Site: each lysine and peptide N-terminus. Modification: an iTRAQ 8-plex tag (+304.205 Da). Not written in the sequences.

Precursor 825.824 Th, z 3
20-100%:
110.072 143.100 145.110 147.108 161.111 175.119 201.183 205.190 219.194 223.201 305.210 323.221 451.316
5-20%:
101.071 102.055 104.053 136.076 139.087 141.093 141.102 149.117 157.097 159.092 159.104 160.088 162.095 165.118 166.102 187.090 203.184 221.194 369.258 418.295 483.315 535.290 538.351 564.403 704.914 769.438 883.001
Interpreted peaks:
451.316,y1
564.403,y2
369.258,b1++
483.315,b3++
704.914,b7++
769.438,b8++
883.001,b10++
101.071,imm(Q)
102.055,imm(E)
305.210,tag ion
Possible sequences:
  KVESLQDEINFLK [very likely, 90%]
PTMs: only the fixed ones; Molecular formula: C91[13C]21H187N26[15N]3O32; Monoisotopic mass: 2474.4513 Da; Intensity explained: 17%; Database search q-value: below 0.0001; Source protein: Vimentin like (A0A3Q1F4H9); Observed mass: 2474.450 Da; Residues whose order the peaks leave open: V2-E3, S4-D7, I9-N10

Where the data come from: Sample origin: Acanthochromis polyacanthus. The sample: material: whole brain; time: juvenile, 5 weeks old; extract: protein, tryptic peptides, SCX fractionated; mixed channels: control and elevated CO2 (short-term, long-term, inter-generational) for sensitive and tolerant parental phenotypes. The peptides come from proteins digested with trypsin. Data were collected on Q Exactive HF.